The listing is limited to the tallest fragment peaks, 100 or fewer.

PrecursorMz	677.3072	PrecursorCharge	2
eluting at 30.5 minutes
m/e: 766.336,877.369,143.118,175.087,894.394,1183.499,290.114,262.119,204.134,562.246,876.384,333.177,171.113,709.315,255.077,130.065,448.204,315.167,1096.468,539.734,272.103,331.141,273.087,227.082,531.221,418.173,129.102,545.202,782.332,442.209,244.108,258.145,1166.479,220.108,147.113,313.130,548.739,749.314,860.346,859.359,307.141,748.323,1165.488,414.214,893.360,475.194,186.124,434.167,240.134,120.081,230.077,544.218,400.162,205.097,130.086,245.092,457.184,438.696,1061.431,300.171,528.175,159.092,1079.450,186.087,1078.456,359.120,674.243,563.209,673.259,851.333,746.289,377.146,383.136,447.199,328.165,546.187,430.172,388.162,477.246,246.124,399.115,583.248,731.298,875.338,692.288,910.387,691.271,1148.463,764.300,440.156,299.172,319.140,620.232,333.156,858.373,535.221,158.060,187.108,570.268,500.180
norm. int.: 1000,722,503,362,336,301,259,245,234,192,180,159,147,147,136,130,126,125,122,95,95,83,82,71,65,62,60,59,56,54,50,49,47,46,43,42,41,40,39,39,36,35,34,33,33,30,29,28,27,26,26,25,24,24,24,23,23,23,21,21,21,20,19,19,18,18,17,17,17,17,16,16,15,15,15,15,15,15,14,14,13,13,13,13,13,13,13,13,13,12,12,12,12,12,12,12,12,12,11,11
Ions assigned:
147.113	y1+ +K
204.134	y2+ +G
333.177	y3+ +E
448.204	y4+ +D
562.246	y5+ +N
709.315	y6+ +F
766.336	y7+ +G
894.394	y8+ +Q
1096.468	y9+ +W[Oxidation]
548.739	y9++
1183.499	y10+ +S
171.113	b2+ +GI
258.145	b3+ +S
129.102	y1-H2O+
130.086	y1-NH3+
186.124	y2-H2O+
187.108	y2-NH3+
315.167	y3-H2O+
692.288	y6-NH3+
748.323	y7-H2O+
749.314	y7-NH3+
876.384	y8-H2O+
877.369	y8-NH3+
438.696	y8-H2O++
1078.456	y9-H2O+
1079.450	y9-NH3+
539.734	y9-H2O++
1165.488	y10-H2O+
1166.479	y10-NH3+
583.248	y10-H2O++
240.134	b3-H2O+
442.209	b4-H2O+
570.268	b5-H2O+
143.118	a2+
186.087	int(QG)
205.097	int(GF)
230.077	int(ND)
262.119	int(FN)
272.103	int(SW[Oxidation]-H2O)
290.114	int(SW[Oxidation])
319.140	int(GFN)
331.141	int(W[Oxidation]Q)
333.156	int(QGF)
359.120	int(NDE)
377.146	int(FND)
388.162	int(W[Oxidation]QG)
400.162	int(SW[Oxidation]Q-H2O)
418.173	int(SW[Oxidation]Q)
434.167	int(GFND)
447.199	int(QGFN)
475.194	int(SW[Oxidation]QG)
120.081	immonium F
159.092	immonium W
Proposed peptide: GISW[Oxidation]QGFNDEGK [favoured, 75%]

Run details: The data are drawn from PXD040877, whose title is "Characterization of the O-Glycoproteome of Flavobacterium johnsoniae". Origin (species): Flavobacterium johnsoniae UW101. Sample details: strain: UW101; extract: SDS-PAGE gel bands, trypsin digest. The proteins underwent trypsin digestion. Spectra from Orbitrap Fusion Lumos.